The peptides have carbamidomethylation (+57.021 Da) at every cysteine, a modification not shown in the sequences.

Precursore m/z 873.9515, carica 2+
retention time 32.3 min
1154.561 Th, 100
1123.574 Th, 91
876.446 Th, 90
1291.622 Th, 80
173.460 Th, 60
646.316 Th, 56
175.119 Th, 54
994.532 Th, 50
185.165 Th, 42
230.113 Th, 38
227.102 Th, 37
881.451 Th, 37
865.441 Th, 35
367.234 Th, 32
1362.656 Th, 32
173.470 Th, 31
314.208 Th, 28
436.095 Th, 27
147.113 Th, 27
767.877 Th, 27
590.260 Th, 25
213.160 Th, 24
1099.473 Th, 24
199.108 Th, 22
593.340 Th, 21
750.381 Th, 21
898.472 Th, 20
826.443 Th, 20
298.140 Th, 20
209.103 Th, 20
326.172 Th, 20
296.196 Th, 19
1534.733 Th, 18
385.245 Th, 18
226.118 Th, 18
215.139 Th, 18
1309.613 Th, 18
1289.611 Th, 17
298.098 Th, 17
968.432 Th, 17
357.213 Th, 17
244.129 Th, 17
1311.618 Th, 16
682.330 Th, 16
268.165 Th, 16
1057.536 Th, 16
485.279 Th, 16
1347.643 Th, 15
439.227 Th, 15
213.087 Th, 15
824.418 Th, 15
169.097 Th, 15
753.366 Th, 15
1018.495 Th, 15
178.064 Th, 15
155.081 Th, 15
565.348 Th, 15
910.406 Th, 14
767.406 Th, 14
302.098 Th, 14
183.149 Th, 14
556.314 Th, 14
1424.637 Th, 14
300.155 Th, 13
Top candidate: VLTAAHCINTNLTYR
Confidence in the match: 99%
Next best: none found
Formula: C75H123N23O23S; Calculated mass: 1745.8883 Da; Mass error: +0.1 ppm; Explained intensity: 50%; Bond coverage: 11 of 14; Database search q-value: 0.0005; Order not shown by the fragments: T10-L12, T13-Y14
Peaks accounted for: 1154.56 = y9+, 1291.62 = y10+, 646.32 = y10++, 175.12 = y1+, 994.53 = y8+, 185.17 = a2+, 881.45 = y7+, 865.44 = prec-NH3++, 367.23 = b4-H2O+, 1362.66 = y11+, 314.21 = b3+, 767.88 = y13++, 213.16 = b2+, 593.34 = b6+, 750.38 = y6-NH3+, 209.10 = internal-AH, 296.20 = b3-H2O+, 1534.73 = y13+, 385.25 = b4+, 226.12 = internal-TAA-H2O, 215.14 = internal-LT, 298.10 = internal-HC, 357.21 = internal-LTAA, 244.13 = internal-TAA, 439.23 = y3+, 824.42 = y14++, 753.37 = b7+, 565.35 = a6+, 767.41 = y6+

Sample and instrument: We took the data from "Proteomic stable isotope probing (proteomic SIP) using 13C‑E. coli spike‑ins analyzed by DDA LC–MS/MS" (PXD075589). Cleaved with trypsin. Tandem mass spectra were obtained on Orbitrap Fusion by means of HCD fragmentation.